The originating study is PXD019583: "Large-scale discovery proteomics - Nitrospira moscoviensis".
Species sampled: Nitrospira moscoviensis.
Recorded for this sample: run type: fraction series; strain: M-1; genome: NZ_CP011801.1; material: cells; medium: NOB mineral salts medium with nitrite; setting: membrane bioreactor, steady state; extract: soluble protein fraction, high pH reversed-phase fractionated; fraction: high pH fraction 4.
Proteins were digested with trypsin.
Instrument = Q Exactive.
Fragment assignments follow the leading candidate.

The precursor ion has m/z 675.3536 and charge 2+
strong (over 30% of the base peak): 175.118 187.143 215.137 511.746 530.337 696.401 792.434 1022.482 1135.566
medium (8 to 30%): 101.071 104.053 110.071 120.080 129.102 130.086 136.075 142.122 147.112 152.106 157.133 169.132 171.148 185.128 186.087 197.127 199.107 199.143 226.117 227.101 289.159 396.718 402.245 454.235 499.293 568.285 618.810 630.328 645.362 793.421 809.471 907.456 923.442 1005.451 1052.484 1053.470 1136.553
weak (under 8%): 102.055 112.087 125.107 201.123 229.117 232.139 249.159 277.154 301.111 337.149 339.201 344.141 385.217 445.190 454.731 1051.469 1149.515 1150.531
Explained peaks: 175.118 (y1) | 289.159 (y2) | 402.245 (y3) | 530.337 (y4) | 645.362 (y5) | 792.434 (y6) | 396.718 (y6++) | 907.456 (y7) | 454.235 (y7++) | 1022.482 (y8) | 511.746 (y8++) | 1135.566 (y9) | 568.285 (y9++) | 618.810 (y10++) | 215.137 (b2) | 385.217 (y3-NH3) | 1005.451 (y8-NH3) | 197.127 (b2-H2O) | 187.143 (a2) | 201.123 (int. ID-CO) | 229.117 (int. ID) | 344.141 (int. IDD) | 445.190 (int. TIDD) | 112.087 (Imm-R-NH3) | 120.080 (Imm-F)
Peptide matches:
  LTIDDFDKINR [99%]
Formula: C59H96N16O20
Calculated mass: 1348.6987 Da
Error: -4.5 ppm
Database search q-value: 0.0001
Species: Nitrospira moscoviensis
Observed mass: 1348.693 Da
Order taken from the database: none